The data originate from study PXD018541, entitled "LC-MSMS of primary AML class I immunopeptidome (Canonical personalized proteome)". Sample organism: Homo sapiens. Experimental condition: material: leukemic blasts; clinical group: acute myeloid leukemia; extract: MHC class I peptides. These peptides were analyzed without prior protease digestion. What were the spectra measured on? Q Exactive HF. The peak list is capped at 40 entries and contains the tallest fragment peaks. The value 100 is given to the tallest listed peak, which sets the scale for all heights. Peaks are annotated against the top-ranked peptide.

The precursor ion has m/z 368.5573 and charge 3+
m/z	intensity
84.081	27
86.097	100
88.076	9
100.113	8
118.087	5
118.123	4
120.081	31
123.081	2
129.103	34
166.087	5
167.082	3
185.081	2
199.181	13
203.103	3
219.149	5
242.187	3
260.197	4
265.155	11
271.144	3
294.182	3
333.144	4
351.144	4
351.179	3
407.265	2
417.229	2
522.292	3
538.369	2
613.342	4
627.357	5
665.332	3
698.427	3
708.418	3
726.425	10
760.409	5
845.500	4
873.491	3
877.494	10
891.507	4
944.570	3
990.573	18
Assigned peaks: Imm-K-NH3 at 84.081 | Imm-L/I at 86.097 | y1 at 118.087 | Imm-F at 120.081 | a2 at 199.181 | y2 at 265.155 | y7 at 877.494 | y8 at 990.573
Leading candidate: LLNDRKVFV - strong, 95%
Modifications: none
Formula: C51H86N14O13
Calculated monoisotopic mass: 1102.6499 Da
Precursor error: +0.2 ppm
Share of listed intensity explained: 58%
Backbone bonds with an ion: 4 of 8
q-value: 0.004
Neutral mass: 1102.650 Da